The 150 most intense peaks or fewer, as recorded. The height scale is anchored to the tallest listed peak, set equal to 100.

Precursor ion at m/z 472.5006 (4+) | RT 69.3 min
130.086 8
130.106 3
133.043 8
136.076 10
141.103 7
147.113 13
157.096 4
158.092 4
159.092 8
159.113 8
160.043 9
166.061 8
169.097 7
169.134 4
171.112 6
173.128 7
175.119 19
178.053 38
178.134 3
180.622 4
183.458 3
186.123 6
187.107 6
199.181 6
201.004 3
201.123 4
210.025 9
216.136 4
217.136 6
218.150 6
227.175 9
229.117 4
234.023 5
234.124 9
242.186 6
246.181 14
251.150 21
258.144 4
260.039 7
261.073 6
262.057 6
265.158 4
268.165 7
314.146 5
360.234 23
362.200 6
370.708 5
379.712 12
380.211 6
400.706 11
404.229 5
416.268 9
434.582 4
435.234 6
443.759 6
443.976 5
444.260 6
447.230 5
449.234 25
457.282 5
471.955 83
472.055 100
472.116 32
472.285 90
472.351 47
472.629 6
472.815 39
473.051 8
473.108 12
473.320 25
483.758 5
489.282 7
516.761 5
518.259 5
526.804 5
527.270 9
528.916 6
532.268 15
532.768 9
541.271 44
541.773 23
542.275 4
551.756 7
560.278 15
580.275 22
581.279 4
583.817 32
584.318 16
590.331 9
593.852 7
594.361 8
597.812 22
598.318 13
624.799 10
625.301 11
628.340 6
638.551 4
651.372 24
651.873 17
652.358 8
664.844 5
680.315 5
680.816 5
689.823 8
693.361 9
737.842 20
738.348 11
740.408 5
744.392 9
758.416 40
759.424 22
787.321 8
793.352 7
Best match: DGRRESVPPSIIMSSQK
Confidence: strong, 90%
Monoisotopic mass: 1885.9680 Da
Bonds covered: 7 of 16
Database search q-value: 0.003
Taxon: Homo sapiens
Neutral mass: 1885.973 Da
Fragment ions:
147.113  y1
362.200  y3
449.234  y4
580.275  y5
693.361  y6
400.706  b7^2
541.271  b10^2
597.812  b11^2
130.086  y1-NH3
258.144  y2-NH3
628.340  y12-H2O^2
234.124  b4-H2O^2
532.268  b10-H2O^2
532.768  b10-H2O^2+i
541.773  b10^2+i
542.275  b10^2+2i
581.279  y5+i
598.318  b11^2+i

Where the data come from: The study's record names Homo sapiens and Mus musculus. Digestion protease: trypsin. Spectrometer: Q Exactive.